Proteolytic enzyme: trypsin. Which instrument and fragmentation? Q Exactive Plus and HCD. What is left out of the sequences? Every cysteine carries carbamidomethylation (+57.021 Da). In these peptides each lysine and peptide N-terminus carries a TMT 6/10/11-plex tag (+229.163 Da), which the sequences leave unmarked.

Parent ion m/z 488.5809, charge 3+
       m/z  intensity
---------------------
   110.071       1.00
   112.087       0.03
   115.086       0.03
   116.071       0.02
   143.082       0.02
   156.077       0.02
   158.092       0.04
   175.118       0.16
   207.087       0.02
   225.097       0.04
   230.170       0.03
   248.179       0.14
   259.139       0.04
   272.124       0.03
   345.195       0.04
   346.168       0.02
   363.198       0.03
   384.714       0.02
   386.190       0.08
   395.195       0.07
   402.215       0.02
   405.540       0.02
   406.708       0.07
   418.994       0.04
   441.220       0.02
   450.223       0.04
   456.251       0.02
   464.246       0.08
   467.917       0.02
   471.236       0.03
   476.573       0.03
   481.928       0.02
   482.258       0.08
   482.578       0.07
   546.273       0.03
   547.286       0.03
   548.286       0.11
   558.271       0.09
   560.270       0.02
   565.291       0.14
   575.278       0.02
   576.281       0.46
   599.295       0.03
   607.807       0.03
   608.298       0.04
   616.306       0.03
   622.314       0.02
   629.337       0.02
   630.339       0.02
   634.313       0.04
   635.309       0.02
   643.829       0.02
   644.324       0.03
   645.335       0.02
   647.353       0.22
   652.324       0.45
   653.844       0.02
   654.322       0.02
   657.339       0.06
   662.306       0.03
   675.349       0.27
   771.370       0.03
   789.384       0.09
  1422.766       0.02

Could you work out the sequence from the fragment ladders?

The neutral mass calculated from the precursor m/z 488.5809 and charge 3+ is 1462.721 Da.

Stepping through the y ions from the C-terminus, beginning from water plus a proton (19.018):
y1 175.118: +156.100 = R
y3 363.198: +188.080 = tentatively G + M, or S + T, order unknown
y4 464.246: +101.048 = T
y5 565.291: +101.045 = T
y6 652.324: +87.033 = S
y7 789.384: +137.060 = H
From the last y ion to the whole peptide (MH+): 674.34 = an unread stretch

b series, reading in from the N-terminus, initial value a proton (1.007):
b1 345.195: +344.188 = D with the terminal +229.16
b2 402.215: +57.020 = G
b4 576.281: +174.066 = perhaps S + S
b5 675.349: +99.068 = V

Putting the steps together: DG[gap 174.066]VHSTT[gap 188.080]R. This is not a full sequence.

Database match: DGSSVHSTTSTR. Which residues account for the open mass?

The gap of 174.066 is SS, calculated 174.064.
The gap of 188.080 is ST, calculated 188.080.
Calculated mass 1462.721 Da; observed 1462.721 Da.

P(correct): 0.99
Fragment ions:
- 110.071: immonium H
- 112.087: immonium R-NH3
- 158.092: y1-NH3
- 175.118: y1
- 207.087: HS-H2O internal
- 225.097: HS internal
- 230.170: whole tag
- 259.139: y2-NH3
- 345.195: b1
- 346.168: y3-NH3
- 363.198: y3
- 386.190: y7-H2O²⁺
- 395.195: y7²⁺
- 402.215: b2
- 406.708: b6²⁺
- 441.220: b7-H2O²⁺
- 450.223: b7²⁺
- 464.246: y4
- 471.236: b3-H2O
- 482.578: precursor-H2O³⁺
- 547.286: y5-H2O
- 548.286: a4
- 558.271: b4-H2O
- 560.270: y11²⁺
- 565.291: y5
- 576.281: b4
- 634.313: y6-H2O
- 647.353: a5
- 652.324: y6
- 657.339: b5-H2O
- 675.349: b5
- 771.370: y7-H2O
- 789.384: y7